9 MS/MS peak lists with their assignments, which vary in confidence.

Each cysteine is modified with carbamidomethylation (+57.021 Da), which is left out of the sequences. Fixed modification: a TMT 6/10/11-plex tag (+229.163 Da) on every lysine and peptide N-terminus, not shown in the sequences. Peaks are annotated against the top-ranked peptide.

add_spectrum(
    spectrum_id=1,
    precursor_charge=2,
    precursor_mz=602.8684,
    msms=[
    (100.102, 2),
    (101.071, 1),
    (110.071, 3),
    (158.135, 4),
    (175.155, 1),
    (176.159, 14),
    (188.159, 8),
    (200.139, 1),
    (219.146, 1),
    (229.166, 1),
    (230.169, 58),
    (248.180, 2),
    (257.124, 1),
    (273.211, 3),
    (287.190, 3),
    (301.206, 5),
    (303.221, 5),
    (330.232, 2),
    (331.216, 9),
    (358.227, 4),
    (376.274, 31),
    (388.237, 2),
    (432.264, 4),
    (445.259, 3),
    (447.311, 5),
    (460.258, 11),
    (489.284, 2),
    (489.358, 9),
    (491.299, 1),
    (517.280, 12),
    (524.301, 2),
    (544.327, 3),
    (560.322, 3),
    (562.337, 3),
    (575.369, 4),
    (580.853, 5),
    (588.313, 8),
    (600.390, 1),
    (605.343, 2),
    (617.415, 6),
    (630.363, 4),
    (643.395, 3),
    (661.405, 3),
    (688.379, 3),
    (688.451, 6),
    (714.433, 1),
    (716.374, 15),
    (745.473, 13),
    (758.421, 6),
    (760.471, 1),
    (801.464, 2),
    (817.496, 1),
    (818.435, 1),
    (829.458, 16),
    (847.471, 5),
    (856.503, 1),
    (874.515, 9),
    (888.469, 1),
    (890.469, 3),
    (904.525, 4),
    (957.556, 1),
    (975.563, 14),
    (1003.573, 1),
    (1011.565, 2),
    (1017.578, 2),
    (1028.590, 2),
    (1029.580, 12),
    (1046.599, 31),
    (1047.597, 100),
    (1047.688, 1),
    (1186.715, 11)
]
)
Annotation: imm(Q) at 101.071 | intact tag at 230.169 | internal-GAQ at 257.124 | a1 at 303.221 | b1 at 331.216 | y1 at 376.274 | a2 at 432.264 | b2 at 460.258 | a3 at 489.284 | y2 at 489.358 | b3 at 517.280 | a4 at 560.322 | b4 at 588.313 | y3-NH3 at 600.390 | y3 at 617.415 | a5 at 688.379 | y4 at 688.451 | b5 at 716.374 | y5 at 745.473 | a6 at 801.464 | b6 at 829.458 | y6-H2O at 856.503 | y6 at 874.515
Possible identities:
1. TEGAQLK: 0.85
Modified residues: only the fixed ones

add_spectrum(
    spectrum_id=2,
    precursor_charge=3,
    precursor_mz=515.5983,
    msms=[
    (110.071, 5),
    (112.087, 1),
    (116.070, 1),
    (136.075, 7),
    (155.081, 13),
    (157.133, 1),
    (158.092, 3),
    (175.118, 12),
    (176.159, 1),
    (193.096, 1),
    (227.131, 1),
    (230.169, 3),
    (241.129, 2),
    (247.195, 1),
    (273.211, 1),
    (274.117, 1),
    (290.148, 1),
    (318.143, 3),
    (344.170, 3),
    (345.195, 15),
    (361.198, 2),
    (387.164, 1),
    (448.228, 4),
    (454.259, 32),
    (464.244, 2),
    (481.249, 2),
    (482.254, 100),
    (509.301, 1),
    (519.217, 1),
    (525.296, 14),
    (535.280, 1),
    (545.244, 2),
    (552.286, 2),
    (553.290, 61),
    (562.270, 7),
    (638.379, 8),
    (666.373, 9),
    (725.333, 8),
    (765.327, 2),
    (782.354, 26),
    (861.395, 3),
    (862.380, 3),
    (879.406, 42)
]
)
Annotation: imm(H) at 110.071 | imm(R-NH3) at 112.087 | imm(Y) at 136.075 | internal-PG at 155.081 | y1-NH3 at 158.092 | y1 at 175.118 | intact tag at 230.169 | internal-SW at 274.117 | internal-PGY at 318.143 | y2-NH3 at 344.170 | b1 at 345.195 | y2 at 361.198 | y3 at 448.228 | a2 at 454.259 | b2-H2O at 464.244 | b2 at 482.254 | internal-PGYNS at 519.217 | a3 at 525.296 | b3-H2O at 535.280 | y4-NH3 at 545.244 | b3 at 553.290 | y4 at 562.270 | a4 at 638.379 | b4 at 666.373 | y5 at 725.333 | y6-NH3 at 765.327 | y6 at 782.354 | y7-H2O at 861.395 | y7-NH3 at 862.380 | y7 at 879.406
Possible identities:
1. DHALPGYNSWR: 0.99
Modified residues: only the fixed ones

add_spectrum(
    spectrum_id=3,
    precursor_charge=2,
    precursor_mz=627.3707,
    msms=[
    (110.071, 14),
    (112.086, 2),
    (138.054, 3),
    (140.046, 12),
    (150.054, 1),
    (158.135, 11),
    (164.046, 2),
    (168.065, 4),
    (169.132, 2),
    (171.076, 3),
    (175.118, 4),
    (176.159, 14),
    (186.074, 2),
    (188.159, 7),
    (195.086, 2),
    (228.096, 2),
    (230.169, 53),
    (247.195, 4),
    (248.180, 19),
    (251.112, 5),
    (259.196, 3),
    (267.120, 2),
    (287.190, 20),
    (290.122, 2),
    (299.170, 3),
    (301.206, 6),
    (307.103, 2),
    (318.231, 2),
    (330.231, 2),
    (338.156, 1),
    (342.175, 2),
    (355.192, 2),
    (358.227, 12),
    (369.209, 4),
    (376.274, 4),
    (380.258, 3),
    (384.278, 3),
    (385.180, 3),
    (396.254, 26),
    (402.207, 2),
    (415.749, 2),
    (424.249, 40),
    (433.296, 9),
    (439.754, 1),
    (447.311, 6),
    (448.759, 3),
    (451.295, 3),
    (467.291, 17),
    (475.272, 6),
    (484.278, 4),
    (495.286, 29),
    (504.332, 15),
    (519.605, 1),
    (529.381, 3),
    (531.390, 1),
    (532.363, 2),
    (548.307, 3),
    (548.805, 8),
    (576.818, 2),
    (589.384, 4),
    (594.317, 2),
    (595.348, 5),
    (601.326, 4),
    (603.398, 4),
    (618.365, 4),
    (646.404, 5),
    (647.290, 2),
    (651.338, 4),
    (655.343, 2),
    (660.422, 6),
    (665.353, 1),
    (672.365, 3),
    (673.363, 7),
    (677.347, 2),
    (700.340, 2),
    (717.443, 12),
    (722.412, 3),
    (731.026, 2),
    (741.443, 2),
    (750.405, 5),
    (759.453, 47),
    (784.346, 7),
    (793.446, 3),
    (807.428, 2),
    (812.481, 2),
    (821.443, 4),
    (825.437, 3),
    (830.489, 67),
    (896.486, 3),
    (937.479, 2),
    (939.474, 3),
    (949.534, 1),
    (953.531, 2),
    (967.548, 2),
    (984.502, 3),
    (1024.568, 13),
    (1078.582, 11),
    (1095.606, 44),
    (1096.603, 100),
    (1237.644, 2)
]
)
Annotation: none
Possible identities: unidentified

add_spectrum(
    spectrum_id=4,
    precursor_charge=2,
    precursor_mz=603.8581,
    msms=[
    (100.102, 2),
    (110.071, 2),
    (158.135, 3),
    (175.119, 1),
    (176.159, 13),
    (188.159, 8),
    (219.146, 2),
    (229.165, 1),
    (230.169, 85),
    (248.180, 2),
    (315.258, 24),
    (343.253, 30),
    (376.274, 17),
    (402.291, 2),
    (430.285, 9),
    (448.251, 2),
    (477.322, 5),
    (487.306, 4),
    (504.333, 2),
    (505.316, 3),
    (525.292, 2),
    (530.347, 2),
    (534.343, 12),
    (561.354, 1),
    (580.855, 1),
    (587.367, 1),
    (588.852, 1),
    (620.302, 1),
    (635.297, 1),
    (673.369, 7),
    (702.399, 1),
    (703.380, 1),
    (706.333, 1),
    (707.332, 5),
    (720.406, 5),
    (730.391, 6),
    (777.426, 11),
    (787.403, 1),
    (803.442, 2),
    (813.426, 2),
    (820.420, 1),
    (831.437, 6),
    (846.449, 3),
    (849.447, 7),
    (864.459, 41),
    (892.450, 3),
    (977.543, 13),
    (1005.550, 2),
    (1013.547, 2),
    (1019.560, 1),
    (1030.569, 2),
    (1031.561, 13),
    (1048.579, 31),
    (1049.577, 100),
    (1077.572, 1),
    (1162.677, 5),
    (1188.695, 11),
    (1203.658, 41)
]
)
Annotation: intact tag at 230.169 | a1 at 315.258 | b1 at 343.253 | y1 at 376.274 | a2 at 402.291 | b2 at 430.285 | y2 at 477.322 | b3 at 487.306 | y3 at 534.343 | y4-H2O at 587.367 | b5 at 673.369 | y5-H2O at 702.399 | y5-NH3 at 703.380 | y5 at 720.406 | b6 at 730.391 | y6 at 777.426 | a7 at 803.442 | b7-H2O at 813.426 | b7 at 831.437 | y7-H2O at 846.449 | y7 at 864.459
Possible identities:
1. ISGDAGTK: 0.90
Modified residues: only the fixed ones

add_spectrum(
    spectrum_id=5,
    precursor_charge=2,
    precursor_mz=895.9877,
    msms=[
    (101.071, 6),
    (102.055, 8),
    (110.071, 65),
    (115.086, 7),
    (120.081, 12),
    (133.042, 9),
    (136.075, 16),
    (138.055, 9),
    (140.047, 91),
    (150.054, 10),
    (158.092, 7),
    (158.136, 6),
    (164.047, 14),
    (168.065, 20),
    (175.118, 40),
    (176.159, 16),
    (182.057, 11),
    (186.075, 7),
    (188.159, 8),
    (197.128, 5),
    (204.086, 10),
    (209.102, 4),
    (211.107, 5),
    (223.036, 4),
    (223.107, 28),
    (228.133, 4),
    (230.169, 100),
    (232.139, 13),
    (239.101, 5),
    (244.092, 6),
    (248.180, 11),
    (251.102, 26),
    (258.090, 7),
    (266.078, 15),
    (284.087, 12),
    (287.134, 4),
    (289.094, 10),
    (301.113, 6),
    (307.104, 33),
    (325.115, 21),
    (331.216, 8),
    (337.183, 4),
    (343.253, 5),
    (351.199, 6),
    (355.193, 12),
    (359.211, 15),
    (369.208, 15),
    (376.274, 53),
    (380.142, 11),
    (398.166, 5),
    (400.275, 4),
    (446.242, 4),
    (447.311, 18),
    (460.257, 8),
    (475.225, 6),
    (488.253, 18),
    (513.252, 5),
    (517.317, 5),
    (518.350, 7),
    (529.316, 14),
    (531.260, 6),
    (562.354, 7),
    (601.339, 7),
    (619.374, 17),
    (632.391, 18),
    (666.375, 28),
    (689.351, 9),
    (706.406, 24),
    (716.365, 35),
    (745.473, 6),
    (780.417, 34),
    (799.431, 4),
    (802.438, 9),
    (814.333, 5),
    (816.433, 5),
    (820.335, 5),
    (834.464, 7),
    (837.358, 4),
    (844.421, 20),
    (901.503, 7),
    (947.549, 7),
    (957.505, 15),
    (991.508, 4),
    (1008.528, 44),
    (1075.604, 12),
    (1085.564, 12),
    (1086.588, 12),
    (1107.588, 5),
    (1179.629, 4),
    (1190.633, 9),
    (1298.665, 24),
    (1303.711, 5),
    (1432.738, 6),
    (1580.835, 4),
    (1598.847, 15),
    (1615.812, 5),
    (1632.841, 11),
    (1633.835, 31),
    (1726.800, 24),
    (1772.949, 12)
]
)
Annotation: none
Possible identities: no peptide assigned

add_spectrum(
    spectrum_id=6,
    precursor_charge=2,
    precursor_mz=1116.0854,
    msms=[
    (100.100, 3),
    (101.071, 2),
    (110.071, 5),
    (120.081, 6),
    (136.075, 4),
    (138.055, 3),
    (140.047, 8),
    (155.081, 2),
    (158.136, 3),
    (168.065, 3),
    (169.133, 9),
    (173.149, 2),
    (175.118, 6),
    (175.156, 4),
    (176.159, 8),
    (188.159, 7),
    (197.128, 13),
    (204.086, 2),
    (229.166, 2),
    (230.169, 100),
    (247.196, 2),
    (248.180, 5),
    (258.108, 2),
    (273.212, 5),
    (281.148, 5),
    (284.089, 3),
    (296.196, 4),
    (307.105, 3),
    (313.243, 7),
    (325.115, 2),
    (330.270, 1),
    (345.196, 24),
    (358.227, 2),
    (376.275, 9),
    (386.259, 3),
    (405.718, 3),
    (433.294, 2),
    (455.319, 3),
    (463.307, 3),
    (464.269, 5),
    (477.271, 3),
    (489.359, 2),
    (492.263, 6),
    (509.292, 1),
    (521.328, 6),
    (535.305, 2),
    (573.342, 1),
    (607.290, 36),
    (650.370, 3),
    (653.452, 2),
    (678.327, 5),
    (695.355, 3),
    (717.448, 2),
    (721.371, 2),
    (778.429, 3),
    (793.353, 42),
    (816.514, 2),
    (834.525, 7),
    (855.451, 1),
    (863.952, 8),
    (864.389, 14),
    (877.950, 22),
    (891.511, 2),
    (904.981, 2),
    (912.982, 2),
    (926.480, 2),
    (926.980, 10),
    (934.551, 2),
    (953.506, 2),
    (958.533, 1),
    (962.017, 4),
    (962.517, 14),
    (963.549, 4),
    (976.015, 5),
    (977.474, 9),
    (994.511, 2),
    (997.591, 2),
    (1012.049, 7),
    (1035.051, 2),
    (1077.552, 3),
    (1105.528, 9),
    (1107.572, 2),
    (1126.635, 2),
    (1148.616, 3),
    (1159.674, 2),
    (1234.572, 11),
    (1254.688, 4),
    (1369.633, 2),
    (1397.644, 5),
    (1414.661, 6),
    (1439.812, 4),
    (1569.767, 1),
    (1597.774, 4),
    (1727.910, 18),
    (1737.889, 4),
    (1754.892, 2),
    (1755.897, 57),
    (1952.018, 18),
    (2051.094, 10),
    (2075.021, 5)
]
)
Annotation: none
Possible identities: no confident match

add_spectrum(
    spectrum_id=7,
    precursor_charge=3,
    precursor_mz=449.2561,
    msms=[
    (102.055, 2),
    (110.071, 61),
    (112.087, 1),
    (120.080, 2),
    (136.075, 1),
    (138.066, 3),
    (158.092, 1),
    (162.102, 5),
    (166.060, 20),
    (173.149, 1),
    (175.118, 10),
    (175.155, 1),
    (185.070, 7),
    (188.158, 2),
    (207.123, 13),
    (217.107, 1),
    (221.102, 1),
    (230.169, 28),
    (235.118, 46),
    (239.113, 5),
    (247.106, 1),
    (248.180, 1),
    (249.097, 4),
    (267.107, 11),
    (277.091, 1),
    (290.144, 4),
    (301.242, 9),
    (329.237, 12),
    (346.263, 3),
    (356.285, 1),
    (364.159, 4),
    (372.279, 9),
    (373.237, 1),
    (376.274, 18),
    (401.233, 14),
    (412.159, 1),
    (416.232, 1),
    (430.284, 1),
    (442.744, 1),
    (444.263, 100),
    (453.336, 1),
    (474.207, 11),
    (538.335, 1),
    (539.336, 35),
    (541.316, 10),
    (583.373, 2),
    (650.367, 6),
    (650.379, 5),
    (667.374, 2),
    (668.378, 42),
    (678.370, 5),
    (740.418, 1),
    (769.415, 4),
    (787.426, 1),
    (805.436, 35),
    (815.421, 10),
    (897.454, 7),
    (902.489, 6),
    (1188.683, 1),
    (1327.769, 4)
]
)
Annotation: imm(E) at 102.055 | imm(H) at 110.071 | imm(Y) at 136.075 | internal-PH-CO at 207.123 | intact tag at 230.169 | internal-PH at 235.118 | internal-HE-CO at 239.113 | internal-HE-H2O at 249.097 | internal-HE at 267.107 | a1 at 301.242 | b1 at 329.237 | internal-PHE at 364.159 | y1 at 376.274 | y5-H2O(2+) at 442.744 | b2 at 444.263 | y2 at 539.336 | b3 at 541.316 | y3-H2O at 650.367 | a4 at 650.379 | y3 at 668.378 | b4 at 678.370 | y4-H2O at 787.426 | y4 at 805.436 | y5 at 902.489
Possible identities:
1. VDPHEYK: 0.95
Modified residues: only the fixed ones

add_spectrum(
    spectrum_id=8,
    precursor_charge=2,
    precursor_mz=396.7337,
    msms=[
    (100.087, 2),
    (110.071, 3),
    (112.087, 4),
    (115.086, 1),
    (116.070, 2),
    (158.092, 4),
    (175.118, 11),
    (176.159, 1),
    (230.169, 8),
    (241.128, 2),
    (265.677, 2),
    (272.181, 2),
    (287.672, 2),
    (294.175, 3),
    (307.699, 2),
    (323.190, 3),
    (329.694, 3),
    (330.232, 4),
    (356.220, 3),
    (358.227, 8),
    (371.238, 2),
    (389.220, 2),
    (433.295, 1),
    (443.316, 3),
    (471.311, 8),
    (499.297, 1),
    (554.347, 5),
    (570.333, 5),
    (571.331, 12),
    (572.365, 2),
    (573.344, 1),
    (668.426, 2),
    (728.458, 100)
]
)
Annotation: none
Possible identities: no reliable match

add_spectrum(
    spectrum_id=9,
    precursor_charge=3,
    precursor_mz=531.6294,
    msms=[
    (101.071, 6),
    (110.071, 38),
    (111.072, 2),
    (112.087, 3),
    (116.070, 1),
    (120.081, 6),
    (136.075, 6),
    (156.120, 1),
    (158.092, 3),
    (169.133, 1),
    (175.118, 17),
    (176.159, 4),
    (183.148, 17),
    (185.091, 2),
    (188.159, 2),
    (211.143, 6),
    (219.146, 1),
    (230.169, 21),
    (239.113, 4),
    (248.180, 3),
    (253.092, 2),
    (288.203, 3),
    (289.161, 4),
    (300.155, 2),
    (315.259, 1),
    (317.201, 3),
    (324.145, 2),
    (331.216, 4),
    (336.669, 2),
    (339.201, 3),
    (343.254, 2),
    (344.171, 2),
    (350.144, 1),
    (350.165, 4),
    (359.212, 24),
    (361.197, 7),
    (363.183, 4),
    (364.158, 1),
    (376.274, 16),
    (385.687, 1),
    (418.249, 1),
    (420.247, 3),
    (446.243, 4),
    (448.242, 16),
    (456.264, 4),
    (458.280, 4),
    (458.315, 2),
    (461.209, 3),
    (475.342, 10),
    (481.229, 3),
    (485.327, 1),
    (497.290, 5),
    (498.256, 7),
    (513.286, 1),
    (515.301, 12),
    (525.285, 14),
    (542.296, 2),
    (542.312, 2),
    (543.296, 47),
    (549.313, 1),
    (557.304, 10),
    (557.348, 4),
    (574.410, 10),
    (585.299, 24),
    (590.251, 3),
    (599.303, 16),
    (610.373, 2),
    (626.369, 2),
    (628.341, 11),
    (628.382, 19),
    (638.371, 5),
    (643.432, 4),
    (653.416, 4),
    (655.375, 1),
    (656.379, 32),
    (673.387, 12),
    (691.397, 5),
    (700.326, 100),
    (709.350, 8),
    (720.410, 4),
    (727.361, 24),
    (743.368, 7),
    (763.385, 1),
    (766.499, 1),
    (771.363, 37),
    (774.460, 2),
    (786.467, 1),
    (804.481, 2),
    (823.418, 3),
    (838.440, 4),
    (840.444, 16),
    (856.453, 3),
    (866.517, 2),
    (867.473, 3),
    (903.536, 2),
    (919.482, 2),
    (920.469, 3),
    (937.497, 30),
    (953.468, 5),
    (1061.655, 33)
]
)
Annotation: imm(Q) at 101.071 | imm(H) at 110.071 | imm(R-NH3) at 112.087 | y1-NH3 at 158.092 | y1 at 175.118 | intact tag at 230.169 | y4(2+) at 300.155 | a1 at 331.216 | internal-PLQ at 339.201 | y2-NH3 at 344.171 | b1 at 359.212 | y2 at 361.197 | b2 at 456.264 | y3-NH3 at 481.229 | y3 at 498.256 | a3 at 515.301 | b3-H2O at 525.285 | b3 at 543.296 | y4 at 599.303 | a4 at 628.382 | b4-H2O at 638.371 | b4 at 656.379 | y5-H2O at 709.350 | y5 at 727.361 | internal-PLQTHW at 763.385 | y6-NH3 at 823.418 | y6 at 840.444 | b6 at 866.517 | y7-H2O at 919.482 | y7-NH3 at 920.469 | y7 at 937.497
Possible identities:
1. EPSIPLQTHWR: 0.99
Modified residues: only the fixed ones

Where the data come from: Derived from Nematostella vectensis. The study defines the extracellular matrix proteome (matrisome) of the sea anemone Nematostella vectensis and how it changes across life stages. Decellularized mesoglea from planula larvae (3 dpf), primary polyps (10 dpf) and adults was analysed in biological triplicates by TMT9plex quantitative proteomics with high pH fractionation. Proteolysis: trypsin. The experiment used Q Exactive as its mass spectrometer.